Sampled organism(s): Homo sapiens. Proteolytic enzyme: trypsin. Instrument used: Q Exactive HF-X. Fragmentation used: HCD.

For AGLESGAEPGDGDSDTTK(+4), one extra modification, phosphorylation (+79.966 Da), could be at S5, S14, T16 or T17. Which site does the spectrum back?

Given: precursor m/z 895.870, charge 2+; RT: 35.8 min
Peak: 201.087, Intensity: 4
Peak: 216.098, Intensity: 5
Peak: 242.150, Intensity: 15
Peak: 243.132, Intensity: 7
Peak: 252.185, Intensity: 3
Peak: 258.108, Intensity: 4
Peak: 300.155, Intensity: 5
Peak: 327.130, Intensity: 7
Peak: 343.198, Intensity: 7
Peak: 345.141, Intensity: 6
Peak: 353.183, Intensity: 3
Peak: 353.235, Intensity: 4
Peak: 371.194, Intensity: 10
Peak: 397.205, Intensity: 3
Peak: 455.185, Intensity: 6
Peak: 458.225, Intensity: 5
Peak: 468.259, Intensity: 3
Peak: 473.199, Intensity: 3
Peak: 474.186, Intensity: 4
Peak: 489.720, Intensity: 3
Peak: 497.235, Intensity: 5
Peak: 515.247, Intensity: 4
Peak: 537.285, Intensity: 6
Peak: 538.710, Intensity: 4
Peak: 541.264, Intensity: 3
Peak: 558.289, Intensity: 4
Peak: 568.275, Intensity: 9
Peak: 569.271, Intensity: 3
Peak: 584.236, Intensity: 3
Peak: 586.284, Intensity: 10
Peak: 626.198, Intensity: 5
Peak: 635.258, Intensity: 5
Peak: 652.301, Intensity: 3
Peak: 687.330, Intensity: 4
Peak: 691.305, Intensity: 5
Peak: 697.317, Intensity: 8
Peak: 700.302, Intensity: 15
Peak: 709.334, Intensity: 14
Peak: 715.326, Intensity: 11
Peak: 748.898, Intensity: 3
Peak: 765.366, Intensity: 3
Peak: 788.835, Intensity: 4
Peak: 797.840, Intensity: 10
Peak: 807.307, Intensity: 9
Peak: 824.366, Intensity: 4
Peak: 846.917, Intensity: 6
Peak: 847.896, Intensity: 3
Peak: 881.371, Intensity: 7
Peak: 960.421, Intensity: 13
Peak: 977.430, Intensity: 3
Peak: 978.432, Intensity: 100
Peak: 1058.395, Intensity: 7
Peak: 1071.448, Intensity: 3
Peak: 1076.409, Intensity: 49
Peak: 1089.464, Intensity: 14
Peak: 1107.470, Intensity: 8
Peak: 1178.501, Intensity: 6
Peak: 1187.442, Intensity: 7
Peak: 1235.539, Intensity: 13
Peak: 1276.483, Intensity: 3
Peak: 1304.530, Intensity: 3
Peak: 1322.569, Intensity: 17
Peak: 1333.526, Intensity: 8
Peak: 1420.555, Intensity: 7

Agreement with y3+ at 353.235 and y4+ at 468.259 is found for S14 but not for T16. On the basis of y2+ at 252.185, y3+ at 353.235 and y4+ at 468.259, the site that fits is S14, not T17. Looking at b7+ at 586.284, b8+ at 715.326 and y10+ at 1076.409, the match is with S14, not with S5. S14 is the site: AGLESGAEPGDGDS(ph)DTTK(+4).

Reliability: 0.98
Fragment annotation: {"int AE": 201.087, "int SGA": 216.098, "b3+": 242.150, "int LE": 243.132, "y2+": 252.185, "int GAE": 258.108, "int GLE": 300.155, "int PGDG": 327.130, "a4+": 343.198, "int ESGA": 345.141, "b4-H2O+": 353.183, "y3+": 353.235, "b4+": 371.194, "b5+": 458.225, "y4+": 468.259, "y10-H3PO4++": 489.720, "b6-H2O+": 497.235, "b6+": 515.247, "y5-H3PO4+": 537.285, "y10++": 538.710, "a7+": 558.289, "b7-H2O+": 568.275, "b7+": 586.284, "y5+": 635.258, "y6-H3PO4+": 652.301, "a8+": 687.330, "b8-H2O+": 697.317, "y7-H3PO4+": 709.334, "b8+": 715.326, "y7+": 807.307, "y8-H3PO4+": 824.366, "y9-H3PO4+": 881.371, "y10-H3PO4+": 978.432, "y10-H2O+": 1058.395, "y10+": 1076.409, "y11-H3PO4+": 1107.470, "y12-H3PO4+": 1178.501, "y11-H2O+": 1187.442, "y13-H3PO4+": 1235.539, "y12+": 1276.483, "y14-H3PO4+": 1322.569, "y13+": 1333.526, "y14+": 1420.555}